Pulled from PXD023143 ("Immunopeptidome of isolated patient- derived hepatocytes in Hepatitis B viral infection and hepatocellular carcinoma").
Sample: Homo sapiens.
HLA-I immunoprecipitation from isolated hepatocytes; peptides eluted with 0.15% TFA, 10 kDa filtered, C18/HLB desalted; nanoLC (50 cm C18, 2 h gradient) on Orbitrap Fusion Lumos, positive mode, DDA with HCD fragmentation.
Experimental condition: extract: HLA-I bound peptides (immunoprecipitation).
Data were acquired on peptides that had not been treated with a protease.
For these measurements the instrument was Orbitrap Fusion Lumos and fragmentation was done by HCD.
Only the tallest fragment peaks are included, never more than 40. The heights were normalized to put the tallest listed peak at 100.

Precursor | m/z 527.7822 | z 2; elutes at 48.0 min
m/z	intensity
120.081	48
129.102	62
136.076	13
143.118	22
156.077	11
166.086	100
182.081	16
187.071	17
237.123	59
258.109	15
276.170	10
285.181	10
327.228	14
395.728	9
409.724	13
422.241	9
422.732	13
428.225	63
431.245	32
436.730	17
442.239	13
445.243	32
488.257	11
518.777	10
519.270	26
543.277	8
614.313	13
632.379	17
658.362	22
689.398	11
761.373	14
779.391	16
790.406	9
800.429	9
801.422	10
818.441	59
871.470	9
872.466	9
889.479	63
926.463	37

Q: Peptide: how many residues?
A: 9 residues.

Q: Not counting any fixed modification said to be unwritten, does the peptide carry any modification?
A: No reportable modification.

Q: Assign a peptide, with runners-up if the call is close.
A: KFKEVGEAF, probability 99%

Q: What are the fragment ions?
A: 166.086 -> y1, 237.123 -> y2, 779.391 -> y7, 926.463 -> y8, 276.170 -> b2, 632.379 -> b5, 689.398 -> b6, 818.441 -> b7, 409.724 -> b7²⁺, 889.479 -> b8, 445.243 -> b8²⁺, 800.429 -> b7-H2O, 801.422 -> b7-NH3, 871.470 -> b8-H2O, 436.730 -> b8-NH3²⁺, 518.777 -> parent-H2O²⁺, 519.270 -> parent-NH3²⁺, 187.071 -> internal GE, 258.109 -> internal GEA, 120.081 -> immonium F, 872.466 -> b8-H2O iso1

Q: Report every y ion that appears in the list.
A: y1, y2, y7 and y8.

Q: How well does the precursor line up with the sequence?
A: The m/z calculates to 527.7820, so the error is +0.3 ppm.

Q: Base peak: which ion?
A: Identity of m/z 166.086: y1 - the last residue (F), charge 1+.

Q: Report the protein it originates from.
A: DnaJ homolog subfamily C member 7 (DNAJC7, Q99615), residues 427 to 435.